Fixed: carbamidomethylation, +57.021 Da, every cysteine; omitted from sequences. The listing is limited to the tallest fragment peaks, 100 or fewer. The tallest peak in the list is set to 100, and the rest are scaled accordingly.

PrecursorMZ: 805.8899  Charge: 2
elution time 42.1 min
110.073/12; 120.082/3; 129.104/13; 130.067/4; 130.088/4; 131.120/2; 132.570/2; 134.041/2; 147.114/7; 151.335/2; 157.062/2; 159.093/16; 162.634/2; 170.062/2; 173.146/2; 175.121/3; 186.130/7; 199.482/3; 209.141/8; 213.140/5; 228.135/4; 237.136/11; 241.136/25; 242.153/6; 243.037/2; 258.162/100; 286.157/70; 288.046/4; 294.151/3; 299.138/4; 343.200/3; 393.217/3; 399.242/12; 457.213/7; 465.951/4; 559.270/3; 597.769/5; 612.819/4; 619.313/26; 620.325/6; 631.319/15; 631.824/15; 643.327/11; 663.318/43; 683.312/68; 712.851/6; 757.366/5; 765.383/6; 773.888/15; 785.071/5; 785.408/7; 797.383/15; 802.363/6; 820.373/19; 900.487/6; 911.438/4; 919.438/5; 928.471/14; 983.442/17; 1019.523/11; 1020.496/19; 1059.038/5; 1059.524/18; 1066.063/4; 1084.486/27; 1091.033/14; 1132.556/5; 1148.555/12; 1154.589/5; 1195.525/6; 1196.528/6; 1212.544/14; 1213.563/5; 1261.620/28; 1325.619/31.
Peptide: WVLQTYHPEYM[+15.9949]K (firm)
Mods: oxidation on M11
Chemical formula: C76H107N17O20S
Precursor mass error: +3.3 ppm
Share of listed intensity explained: 69%
Bonds covered: 10 of 11
Protein's organism: Homo sapiens
Annotation:
| m/z | ion |
|---|---|
| 110.07 | imm(H) |
| 129.10 | y1-H2O |
| 130.09 | y1-NH3 |
| 147.11 | y1 |
| 159.09 | imm(W) |
| 242.15 | LQ internal |
| 258.16 | a2 |
| 286.16 | b2 |
| 294.15 | y2 |
| 343.20 | LQT internal |
| 393.22 | y3-CH4SO |
| 399.24 | b3 |
| 457.21 | y3 |
| 597.77 | y9-H2O++ |
| 619.31 | y5-CH4SO |
| 631.32 | y10-CH4SO++ |
| 631.82 | y10-CH4SO++ M+1 |
| 663.32 | y10++ |
| 683.31 | y5 |
| 712.85 | y11++ |
| 773.89 | precursor-CH4SO++ |
| 797.38 | precursor-NH3++ |
| 802.36 | y6-H2O |
| 820.37 | y6 |
| 911.44 | b7-NH3 |
| 919.44 | y7-CH4SO |
| 928.47 | b7 |
| 983.44 | y7 |
| 1084.49 | y8 |
| 1195.53 | y9-NH3 |
| 1196.53 | y9-NH3 M+1 |
| 1212.54 | y9 |
| 1325.62 | y10 |

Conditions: Species sampled: Homo sapiens. For digestion, trypsin was used. Fragmented using HCD.